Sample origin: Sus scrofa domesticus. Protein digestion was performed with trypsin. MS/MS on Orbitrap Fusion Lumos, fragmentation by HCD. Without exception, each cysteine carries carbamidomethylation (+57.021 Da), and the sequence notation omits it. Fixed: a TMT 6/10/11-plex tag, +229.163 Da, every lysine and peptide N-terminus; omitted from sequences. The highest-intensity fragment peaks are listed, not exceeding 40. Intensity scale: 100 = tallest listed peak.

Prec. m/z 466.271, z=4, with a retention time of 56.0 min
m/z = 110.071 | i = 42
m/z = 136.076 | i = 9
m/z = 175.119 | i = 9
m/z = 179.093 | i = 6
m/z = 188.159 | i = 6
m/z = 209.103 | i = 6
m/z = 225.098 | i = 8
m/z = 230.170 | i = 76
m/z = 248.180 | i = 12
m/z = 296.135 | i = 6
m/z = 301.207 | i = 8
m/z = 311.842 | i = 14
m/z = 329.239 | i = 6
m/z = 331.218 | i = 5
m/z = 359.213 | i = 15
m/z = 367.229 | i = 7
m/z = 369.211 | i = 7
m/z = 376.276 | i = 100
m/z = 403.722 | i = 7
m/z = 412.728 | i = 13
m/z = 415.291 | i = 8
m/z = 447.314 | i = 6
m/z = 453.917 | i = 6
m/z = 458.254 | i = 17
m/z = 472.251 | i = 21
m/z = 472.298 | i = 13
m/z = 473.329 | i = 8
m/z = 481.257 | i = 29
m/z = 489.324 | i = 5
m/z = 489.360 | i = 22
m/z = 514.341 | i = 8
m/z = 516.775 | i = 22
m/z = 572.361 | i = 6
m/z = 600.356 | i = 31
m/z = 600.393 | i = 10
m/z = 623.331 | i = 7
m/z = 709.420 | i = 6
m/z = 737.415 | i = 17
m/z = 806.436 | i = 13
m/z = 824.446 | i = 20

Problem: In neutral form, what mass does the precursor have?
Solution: 1861.055 Da, where the mass equals 4 times (m/z − 1.00728).

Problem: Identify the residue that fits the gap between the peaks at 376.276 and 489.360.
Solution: Spacing 113.084 -> leucine or isoleucine (L/I), residue mass 113.084.

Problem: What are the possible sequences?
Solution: ELQHSHAVNQLK
Estimated confidence: near certain
Also possible: -

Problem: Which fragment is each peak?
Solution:
y1	376.276
intact tag	230.170
immonium H	110.071
b3	600.356
b6²⁺	481.257
y2	489.360
b7²⁺	516.775
b6-H2O²⁺	472.251
b5	824.446
b4	737.415
b1	359.213
b5²⁺	412.728
b5-H2O	806.436
b2	472.298
y3-NH3	600.393
int(HS)	225.098
b4²⁺	369.211
b5-H2O²⁺	403.722
b9²⁺	623.331
a4	709.420
int(HA)	209.103
a3	572.361
int(SHA)	296.135
a1	331.218

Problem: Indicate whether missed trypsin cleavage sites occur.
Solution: Zero missed sites.

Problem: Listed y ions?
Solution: y1 and y2.